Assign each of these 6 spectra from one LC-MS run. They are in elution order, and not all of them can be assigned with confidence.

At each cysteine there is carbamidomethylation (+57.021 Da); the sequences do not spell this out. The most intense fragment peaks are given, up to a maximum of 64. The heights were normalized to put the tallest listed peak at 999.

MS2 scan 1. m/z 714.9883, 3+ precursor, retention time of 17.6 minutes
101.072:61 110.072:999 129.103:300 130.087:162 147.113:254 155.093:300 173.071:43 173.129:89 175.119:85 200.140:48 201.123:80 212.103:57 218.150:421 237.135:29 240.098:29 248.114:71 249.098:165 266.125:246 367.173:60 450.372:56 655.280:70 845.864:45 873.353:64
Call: no peptide assigned

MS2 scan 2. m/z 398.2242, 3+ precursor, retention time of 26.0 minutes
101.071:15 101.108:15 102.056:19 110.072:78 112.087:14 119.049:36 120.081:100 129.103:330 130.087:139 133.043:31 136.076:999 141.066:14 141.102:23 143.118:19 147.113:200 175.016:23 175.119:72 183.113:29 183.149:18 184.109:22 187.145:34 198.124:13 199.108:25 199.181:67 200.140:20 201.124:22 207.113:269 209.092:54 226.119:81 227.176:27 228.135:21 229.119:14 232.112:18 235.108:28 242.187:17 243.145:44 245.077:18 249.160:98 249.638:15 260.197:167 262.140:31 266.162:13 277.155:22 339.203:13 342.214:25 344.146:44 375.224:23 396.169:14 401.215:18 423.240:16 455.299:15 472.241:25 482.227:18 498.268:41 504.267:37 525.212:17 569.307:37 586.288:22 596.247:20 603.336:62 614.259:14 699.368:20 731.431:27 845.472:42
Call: AYINKVEDLK 0.99
Monoisotopic mass: 1191.6499 Da; Error: +0.7 ppm
Labelled peaks:
101.071 15 ?
101.108 15 immonium K
102.056 19 immonium E
110.072 78 ?
112.087 14 ?
119.049 36 ?
120.081 100 ?
129.103 330 y1-H2O
130.087 139 y1-NH3
133.043 31 ?
136.076 999 immonium Y
141.066 14 ?
141.102 23 ?
143.118 19 ?
147.113 200 y1
175.016 23 ?
175.119 72 ?
183.113 29 ?
183.149 18 ?
184.109 22 ?
187.145 34 ?
198.124 13 ?
199.108 25 ?
199.181 67 ?
200.140 20 int IN-CO
201.124 22 int VE-CO
207.113 269 a2
209.092 54 ?
226.119 81 ?
227.176 27 ?
228.135 21 int IN
229.119 14 int VE
232.112 18 ?
235.108 28 b2
242.187 17 y2-H2O
243.145 44 int NK
245.077 18 int ED
249.160 98 int YI-CO
249.638 15 ?
260.197 167 y2
262.140 31 ?
266.162 13 ?
277.155 22 int YI
339.203 13 ?
342.214 25 int NKV
344.146 44 int VED
375.224 23 y3
396.169 14 ?
401.215 18 b7-NH3²⁺
423.240 16 y7²⁺
455.299 15 int INKV
472.241 25 int KVED
482.227 18 ?
498.268 41 ?
504.267 37 y4
525.212 17 ?
569.307 37 ?
586.288 22 ?
596.247 20 ?
603.336 62 y5
614.259 14 ?
699.368 20 ?
731.431 27 y6
845.472 42 y7

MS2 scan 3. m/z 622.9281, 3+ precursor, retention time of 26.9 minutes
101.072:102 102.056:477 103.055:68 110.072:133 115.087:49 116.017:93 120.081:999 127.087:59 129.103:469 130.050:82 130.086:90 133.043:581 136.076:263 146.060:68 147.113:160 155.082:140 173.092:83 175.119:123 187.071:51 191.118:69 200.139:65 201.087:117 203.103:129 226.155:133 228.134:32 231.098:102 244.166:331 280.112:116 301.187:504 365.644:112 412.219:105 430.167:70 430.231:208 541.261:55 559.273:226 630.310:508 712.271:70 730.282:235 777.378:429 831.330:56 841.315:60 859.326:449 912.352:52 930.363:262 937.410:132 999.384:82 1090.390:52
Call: unidentified

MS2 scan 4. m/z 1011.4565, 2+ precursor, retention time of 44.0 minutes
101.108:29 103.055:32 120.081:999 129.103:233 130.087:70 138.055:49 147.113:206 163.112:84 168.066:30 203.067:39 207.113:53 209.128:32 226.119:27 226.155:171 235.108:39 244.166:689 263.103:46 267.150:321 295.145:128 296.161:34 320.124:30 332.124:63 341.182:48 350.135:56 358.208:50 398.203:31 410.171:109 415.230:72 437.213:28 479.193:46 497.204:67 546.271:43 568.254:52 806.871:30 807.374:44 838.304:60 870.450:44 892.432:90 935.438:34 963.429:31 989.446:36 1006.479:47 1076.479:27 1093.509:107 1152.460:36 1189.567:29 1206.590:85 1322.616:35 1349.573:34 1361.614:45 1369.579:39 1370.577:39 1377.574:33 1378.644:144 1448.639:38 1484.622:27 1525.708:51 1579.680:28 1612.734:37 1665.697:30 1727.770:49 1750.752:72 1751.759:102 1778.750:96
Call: none found

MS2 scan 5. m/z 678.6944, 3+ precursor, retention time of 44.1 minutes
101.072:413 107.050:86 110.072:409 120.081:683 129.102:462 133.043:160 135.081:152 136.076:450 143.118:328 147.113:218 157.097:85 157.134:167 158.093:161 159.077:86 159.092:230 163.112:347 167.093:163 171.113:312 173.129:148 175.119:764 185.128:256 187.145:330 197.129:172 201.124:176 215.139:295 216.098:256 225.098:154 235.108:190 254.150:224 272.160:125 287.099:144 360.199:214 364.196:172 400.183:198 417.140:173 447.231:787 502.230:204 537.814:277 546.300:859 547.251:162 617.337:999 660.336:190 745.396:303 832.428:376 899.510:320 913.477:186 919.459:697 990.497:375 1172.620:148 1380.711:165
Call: LGNDFLGITLASSQAVSNAR 0.99
Monoisotopic mass: 2033.0542 Da; Error: +3.5 ppm
Labelled peaks:
101.072 413 immonium Q
107.050 86 ?
110.072 409 ?
120.081 683 immonium F
129.102 462 ?
133.043 160 ?
135.081 152 ?
136.076 450 ?
143.118 328 a2
147.113 218 ?
157.097 85 ?
157.134 167 int LA-CO
158.093 161 y1-NH3
159.077 86 int AS
159.092 230 ?
163.112 347 ?
167.093 163 ?
171.113 312 b2
173.129 148 ?
175.119 764 y1
185.128 256 int LA
187.145 330 int IT-CO
197.129 172 int IT-H2O
201.124 176 ?
215.139 295 int IT
216.098 256 int SQ
225.098 154 ?
235.108 190 ?
254.150 224 int GIT-H2O
272.160 125 int GIT
287.099 144 int GND
360.199 214 y3
364.196 172 y7-H2O²⁺
400.183 198 b4
417.140 173 ?
447.231 787 y4
502.230 204 ?
537.814 277 ?
546.300 859 y5
547.251 162 b5
617.337 999 y6
660.336 190 b6
745.396 303 y7
832.428 376 y8
899.510 320 ?
913.477 186 b9-H2O
919.459 697 y9
990.497 375 y10
1172.620 148 ?
1380.711 165 ?

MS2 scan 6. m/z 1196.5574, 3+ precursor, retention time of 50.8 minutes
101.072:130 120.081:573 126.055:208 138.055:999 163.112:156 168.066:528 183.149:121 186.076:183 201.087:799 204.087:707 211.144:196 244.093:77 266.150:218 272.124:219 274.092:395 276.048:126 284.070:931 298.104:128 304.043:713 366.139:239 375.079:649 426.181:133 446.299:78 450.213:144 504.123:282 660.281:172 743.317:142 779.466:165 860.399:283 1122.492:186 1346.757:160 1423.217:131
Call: unidentified

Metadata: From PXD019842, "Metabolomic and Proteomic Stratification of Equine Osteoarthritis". Taxon: Equus caballus. Recorded for this sample: material: synovial fluid; extract: native (no depletion). Digest: trypsin. Instrument = Q Exactive.